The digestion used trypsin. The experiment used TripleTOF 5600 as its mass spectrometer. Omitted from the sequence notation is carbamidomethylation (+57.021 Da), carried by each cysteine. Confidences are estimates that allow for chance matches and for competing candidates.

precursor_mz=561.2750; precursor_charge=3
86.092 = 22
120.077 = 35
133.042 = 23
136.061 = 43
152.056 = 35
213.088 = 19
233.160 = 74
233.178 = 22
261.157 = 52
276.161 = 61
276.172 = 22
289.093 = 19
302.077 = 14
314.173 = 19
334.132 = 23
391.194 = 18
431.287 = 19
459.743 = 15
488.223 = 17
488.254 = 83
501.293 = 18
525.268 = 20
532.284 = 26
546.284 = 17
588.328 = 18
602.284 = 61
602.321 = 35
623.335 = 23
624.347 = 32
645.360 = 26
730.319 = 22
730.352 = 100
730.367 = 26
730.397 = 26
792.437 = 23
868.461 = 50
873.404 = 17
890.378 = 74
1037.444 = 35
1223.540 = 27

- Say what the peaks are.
  133.042 -> imm(C(cam)); 213.088 -> internal PD; 233.160 -> a2; 261.157 -> b2; 276.172 -> y2; 314.173 -> internal VVD; 391.194 -> y3; 488.254 -> y4; 602.284 -> y5; 645.360 -> b6; 730.352 -> y7; 792.437 -> b7; 890.378 -> y8; 1037.444 -> y9

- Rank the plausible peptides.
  {"LFVVDAFCGANPDTR": "99%"}